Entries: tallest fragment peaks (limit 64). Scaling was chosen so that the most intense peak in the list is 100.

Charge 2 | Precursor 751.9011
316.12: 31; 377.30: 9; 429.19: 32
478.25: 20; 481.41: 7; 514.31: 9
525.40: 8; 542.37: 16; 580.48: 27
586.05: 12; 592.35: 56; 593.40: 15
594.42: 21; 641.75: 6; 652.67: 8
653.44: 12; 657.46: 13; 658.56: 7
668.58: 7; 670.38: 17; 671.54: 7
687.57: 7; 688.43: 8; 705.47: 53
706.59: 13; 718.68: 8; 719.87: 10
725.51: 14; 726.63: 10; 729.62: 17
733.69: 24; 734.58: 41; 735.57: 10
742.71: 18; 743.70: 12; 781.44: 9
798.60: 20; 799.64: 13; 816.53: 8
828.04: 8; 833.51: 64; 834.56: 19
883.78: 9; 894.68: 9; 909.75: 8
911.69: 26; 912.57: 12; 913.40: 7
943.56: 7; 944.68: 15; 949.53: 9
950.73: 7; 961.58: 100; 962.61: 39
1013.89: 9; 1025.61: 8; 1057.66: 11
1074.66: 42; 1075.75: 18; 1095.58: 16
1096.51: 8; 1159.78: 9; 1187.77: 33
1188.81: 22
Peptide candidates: {"WELLQQINTTTR": "near certain, 99%"}
Modified residues: none
Chemical formula: C66H107N19O21
Explained intensity: 69%
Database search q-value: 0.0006
Order taken from the database: W1-E2, T10-R12
Matched peaks:
316.12: 31 "b(2)"; 377.30: 9 "y(3)"; 429.19: 32 "b(3)"
478.25: 20 "y(4)"; 481.41: 7 "y(8)^2"; 514.31: 9 "a(4)"
525.40: 8 "b(4)-17"; 542.37: 16 "b(4)"; 580.48: 27 "unknown"
586.05: 12 "unknown"; 592.35: 56 "y(5)"; 593.40: 15 "y(5) M+1"
594.42: 21 "y(10)^2"; 641.75: 6 "unknown"; 652.67: 8 "unknown"
653.44: 12 "b(5)-17"; 657.46: 13 "unknown"; 658.56: 7 "unknown"
668.58: 7 "unknown"; 670.38: 17 "b(5)"; 671.54: 7 "b(5) M+1"
687.57: 7 "y(6)-18"; 688.43: 8 "y(6)-17"; 705.47: 53 "y(6)"
706.59: 13 "y(6) M+1"; 718.68: 8 "unknown"; 719.87: 10 "unknown"
725.51: 14 "unknown"; 726.63: 10 "unknown"; 729.62: 17 "unknown"
733.69: 24 "unknown"; 734.58: 41 "unknown"; 735.57: 10 "unknown"
742.71: 18 "unknown"; 743.70: 12 "unknown"; 781.44: 9 "b(6)-17"
798.60: 20 "b(6)"; 799.64: 13 "b(6) M+1"; 816.53: 8 "y(7)-17"
828.04: 8 "unknown"; 833.51: 64 "y(7)"; 834.56: 19 "y(7) M+1"
883.78: 9 "unknown"; 894.68: 9 "unknown"; 909.75: 8 "unknown"
911.69: 26 "b(7)"; 912.57: 12 "b(7) M+1"; 913.40: 7 "unknown"
943.56: 7 "y(8)-18"; 944.68: 15 "unknown"; 949.53: 9 "unknown"
950.73: 7 "unknown"; 961.58: 100 "y(8)"; 962.61: 39 "y(8) M+1"
1013.89: 9 "unknown"; 1025.61: 8 "b(8)"; 1057.66: 11 "y(9)-17"
1074.66: 42 "y(9)"; 1075.75: 18 "y(9) M+1"; 1095.58: 16 "unknown"
1096.51: 8 "unknown"; 1159.78: 9 "unknown"; 1187.77: 33 "y(10)"
1188.81: 22 "y(10) M+1"

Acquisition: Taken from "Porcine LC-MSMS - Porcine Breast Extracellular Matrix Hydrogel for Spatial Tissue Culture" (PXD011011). Taxon: Sus scrofa domesticus. Experimental condition: material: decellularized breast fatty tissue extracellular matrix. The protein sample was treated with trypsin for digestion. MS/MS acquired on LTQ Orbitrap Elite. Fragment tolerance: 0.5 m/z.